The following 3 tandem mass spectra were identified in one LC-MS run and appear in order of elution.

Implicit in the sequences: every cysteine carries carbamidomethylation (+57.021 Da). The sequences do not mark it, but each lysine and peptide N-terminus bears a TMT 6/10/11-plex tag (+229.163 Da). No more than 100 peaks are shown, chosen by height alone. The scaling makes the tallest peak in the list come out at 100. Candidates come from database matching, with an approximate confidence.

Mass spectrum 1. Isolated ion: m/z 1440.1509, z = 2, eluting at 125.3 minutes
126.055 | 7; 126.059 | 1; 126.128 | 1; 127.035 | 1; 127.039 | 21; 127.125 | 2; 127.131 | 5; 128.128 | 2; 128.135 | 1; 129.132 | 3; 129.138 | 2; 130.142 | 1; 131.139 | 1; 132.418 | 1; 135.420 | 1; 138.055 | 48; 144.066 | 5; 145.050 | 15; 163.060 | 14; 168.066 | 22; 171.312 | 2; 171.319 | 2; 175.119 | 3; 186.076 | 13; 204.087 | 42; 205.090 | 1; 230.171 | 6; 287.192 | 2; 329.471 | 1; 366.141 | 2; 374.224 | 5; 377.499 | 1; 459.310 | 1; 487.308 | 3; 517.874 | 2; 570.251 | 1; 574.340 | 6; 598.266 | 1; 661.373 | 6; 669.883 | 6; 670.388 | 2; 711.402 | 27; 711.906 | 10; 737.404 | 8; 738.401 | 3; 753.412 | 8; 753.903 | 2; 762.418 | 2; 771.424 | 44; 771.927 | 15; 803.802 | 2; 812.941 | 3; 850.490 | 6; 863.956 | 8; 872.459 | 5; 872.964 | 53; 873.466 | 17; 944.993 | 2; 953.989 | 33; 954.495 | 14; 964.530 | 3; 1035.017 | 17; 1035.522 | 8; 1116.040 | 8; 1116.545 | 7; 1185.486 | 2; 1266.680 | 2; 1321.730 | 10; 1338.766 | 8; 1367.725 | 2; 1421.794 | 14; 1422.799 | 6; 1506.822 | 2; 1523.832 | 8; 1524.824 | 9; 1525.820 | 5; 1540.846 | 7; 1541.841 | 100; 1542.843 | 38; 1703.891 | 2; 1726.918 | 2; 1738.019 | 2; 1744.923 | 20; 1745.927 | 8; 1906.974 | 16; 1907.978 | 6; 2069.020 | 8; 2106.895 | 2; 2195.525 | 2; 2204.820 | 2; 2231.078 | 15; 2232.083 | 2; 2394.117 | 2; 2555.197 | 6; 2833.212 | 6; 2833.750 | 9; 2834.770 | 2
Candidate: GSLSYLN[Glycan:HexNAc2Hex7]VTR, highly likely
PTMs: an N-glycan of composition HexNAc2Hex7 on N7 | Calculated monoisotopic mass: 2878.2791 Da | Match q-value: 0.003
Marked peaks:
175.119,y1
287.192,b1
374.224,b2
487.308,b3
574.340,b4
737.404,b5
850.490,b6
964.530,b7
459.310,a3
138.055,HexNAc fragment
144.066,HexNAc fragment
168.066,HexNAc-2H2O
186.076,HexNAc-H2O
204.087,HexNAc
366.141,HexHexNAc
669.883,Y0^2
771.424,Y1^2
872.964,Y2^2
953.989,Y3^2
1035.017,Y4^2
1116.040,Y5^2
1338.766,Y0
1541.841,Y1
1744.923,Y2
1906.974,Y3
2069.020,Y4
2231.078,Y5
230.171,whole tag
126.128,tag reporter
127.125,tag reporter
127.131,tag reporter
128.128,tag reporter
128.135,tag reporter
129.132,tag reporter
129.138,tag reporter
130.142,tag reporter
131.139,tag reporter
205.090,HexNAc iso1
670.388,Y0^2 iso1
771.927,Y1^2 iso1
873.466,Y2^2 iso1
954.495,Y3^2 iso1
1035.522,Y4^2 iso1
1116.545,Y5^2 iso1
1542.843,Y1 iso1
1745.927,Y2 iso1
1907.978,Y3 iso1
2232.083,Y5 iso1

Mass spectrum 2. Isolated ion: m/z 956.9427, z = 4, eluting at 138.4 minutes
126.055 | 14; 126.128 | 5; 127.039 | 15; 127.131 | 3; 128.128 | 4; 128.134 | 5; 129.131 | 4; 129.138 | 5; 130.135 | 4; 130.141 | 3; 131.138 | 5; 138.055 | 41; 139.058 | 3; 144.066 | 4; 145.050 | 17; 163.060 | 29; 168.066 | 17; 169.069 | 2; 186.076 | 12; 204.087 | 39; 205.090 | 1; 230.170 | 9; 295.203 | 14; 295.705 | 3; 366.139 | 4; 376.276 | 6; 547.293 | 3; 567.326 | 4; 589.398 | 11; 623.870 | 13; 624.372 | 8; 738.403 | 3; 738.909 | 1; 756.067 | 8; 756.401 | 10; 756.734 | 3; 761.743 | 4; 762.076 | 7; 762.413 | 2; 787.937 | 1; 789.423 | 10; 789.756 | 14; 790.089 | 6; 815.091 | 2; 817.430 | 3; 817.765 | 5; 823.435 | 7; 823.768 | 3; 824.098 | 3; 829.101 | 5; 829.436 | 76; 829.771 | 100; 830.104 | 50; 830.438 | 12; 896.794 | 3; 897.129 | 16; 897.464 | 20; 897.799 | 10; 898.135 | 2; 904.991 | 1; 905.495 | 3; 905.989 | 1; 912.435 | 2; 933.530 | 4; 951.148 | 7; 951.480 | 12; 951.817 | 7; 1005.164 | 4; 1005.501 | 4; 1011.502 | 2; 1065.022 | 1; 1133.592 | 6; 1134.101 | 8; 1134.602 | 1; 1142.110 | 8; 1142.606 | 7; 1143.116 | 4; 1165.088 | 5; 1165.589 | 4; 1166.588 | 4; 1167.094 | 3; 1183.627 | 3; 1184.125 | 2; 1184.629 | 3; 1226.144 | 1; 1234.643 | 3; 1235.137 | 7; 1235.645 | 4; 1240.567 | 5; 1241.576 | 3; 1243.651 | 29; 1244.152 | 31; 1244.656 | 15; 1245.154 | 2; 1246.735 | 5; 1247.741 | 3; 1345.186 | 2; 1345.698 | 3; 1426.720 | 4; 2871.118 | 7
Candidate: N[Glycan:HexNAc2Hex7]MSFVNDLTVTQDGRK at M+1, highly likely
PTMs: an N-glycan of composition HexNAc2Hex7 on N1 | Calculated monoisotopic mass: 3822.7380 Da | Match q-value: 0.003
Marked peaks:
376.276,y1
589.398,y3
295.203,y3^2
933.530,y6
567.326,y8^2
1246.735,y9
623.870,y9^2
738.403,y11^2
787.937,y12^2
904.991,y14^2
138.055,HexNAc fragment
144.066,HexNAc fragment
168.066,HexNAc-2H2O
186.076,HexNAc-H2O
204.087,HexNAc
366.139,HexHexNAc
761.743,Y0^3
829.436,Y1^3
897.129,Y2^3
951.148,Y3^3
1005.164,Y4^3
1142.110,Y0^2
1243.651,Y1^2
1345.186,Y2^2
230.170,whole tag
126.128,tag reporter
127.131,tag reporter
128.128,tag reporter
128.134,tag reporter
129.131,tag reporter
129.138,tag reporter
130.135,tag reporter
130.141,tag reporter
131.138,tag reporter
139.058,HexNAc fragment iso1
169.069,HexNAc-2H2O iso1
205.090,HexNAc iso1
295.705,y3^2 iso1
624.372,y9^2 iso1
738.909,y11^2 iso1
762.076,Y0^3 iso1
762.413,Y0^3 iso2
829.771,Y1^3 iso1
830.104,Y1^3 iso2
830.438,Y1^3 iso3
897.464,Y2^3 iso1
897.799,Y2^3 iso2
898.135,Y2^3 iso3
905.495,y14^2 iso1
905.989,y14^2 iso2
951.480,Y3^3 iso1
951.817,Y3^3 iso2
1005.501,Y4^3 iso1
1142.606,Y0^2 iso1
1143.116,Y0^2 iso2
1244.152,Y1^2 iso1
1244.656,Y1^2 iso2
1245.154,Y1^2 iso3
1247.741,y9 iso1
1345.698,Y2^2 iso1

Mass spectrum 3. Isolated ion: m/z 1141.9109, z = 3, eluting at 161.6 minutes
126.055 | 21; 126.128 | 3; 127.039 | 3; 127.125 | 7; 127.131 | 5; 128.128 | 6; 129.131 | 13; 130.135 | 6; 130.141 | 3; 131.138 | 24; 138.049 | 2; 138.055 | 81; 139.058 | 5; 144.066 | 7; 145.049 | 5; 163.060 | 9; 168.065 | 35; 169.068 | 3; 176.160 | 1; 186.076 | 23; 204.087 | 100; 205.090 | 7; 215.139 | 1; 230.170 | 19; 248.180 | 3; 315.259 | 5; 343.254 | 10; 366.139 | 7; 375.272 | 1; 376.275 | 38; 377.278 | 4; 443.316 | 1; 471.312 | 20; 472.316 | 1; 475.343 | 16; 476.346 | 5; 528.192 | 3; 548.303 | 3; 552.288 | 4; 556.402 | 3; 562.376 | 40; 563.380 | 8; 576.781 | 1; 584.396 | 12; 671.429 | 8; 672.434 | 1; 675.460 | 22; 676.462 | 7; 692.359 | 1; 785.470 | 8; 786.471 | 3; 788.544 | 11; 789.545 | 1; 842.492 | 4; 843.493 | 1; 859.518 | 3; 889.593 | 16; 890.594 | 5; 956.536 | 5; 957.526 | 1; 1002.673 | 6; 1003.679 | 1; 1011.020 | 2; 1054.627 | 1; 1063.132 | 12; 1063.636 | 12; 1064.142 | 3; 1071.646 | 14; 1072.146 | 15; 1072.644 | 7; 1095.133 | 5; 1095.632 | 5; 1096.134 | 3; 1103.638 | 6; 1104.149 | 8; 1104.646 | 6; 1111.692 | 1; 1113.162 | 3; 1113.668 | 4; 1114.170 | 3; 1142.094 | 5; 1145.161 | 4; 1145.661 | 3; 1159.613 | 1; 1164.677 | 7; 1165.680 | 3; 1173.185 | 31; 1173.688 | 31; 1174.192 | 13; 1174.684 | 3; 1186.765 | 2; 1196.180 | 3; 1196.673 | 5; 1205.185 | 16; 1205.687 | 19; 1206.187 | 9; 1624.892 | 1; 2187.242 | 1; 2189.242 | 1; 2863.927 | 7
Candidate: LQLSNGN[Glycan:HexNAc2Hex5]M[Oxidation]TLTLLSVK at M+1, highly likely
PTMs: an N-glycan of composition HexNAc2Hex5 on N7 and oxidation on M8 | Calculated monoisotopic mass: 3421.7037 Da | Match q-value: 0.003
Marked peaks:
376.275,y1
475.343,y2
562.376,y3
675.460,y4
788.544,y5
889.593,y6
1002.673,y7
343.254,b1
471.312,b2
584.396,b3
671.429,b4
785.470,b5
842.492,b6
956.536,b7
1186.765,y9-CH4SO
315.259,a1
443.316,a2
556.402,a3
138.055,HexNAc fragment
144.066,HexNAc fragment
168.065,HexNAc-2H2O
186.076,HexNAc-H2O
204.087,HexNAc
366.139,HexHexNAc
528.192,Hex2HexNAc
1103.638,Y0^2
1205.185,Y1^2
215.139,int(TL)
230.170,whole tag
126.128,tag reporter
127.125,tag reporter
127.131,tag reporter
128.128,tag reporter
129.131,tag reporter
130.135,tag reporter
130.141,tag reporter
131.138,tag reporter
139.058,HexNAc fragment iso1
169.068,HexNAc-2H2O iso1
205.090,HexNAc iso1
377.278,y1 iso1
472.316,b2 iso1
476.346,y2 iso1
563.380,y3 iso1
672.434,b4 iso1
676.462,y4 iso1
786.471,b5 iso1
789.545,y5 iso1
843.493,b6 iso1
890.594,y6 iso1
1003.679,y7 iso1
1104.149,Y0^2 iso1
1104.646,Y0^2 iso2
1205.687,Y1^2 iso1
1206.187,Y1^2 iso2

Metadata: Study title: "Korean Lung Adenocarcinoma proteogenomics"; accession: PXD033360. Sample source (organism): Homo sapiens. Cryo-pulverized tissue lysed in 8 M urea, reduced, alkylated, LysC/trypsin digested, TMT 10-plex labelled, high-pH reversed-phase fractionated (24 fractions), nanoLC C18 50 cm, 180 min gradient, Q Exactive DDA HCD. Sample conditions: material: lung tissue; clinical group: never-smoker lung adenocarcinoma without EGFR or ALK alteration; extract: tryptic peptides, high-pH reversed-phase fraction, global proteome; fraction: 21. Protease for the digest: trypsin. The measurements used Q Exactive as the mass spectrometer and HCD for fragmentation.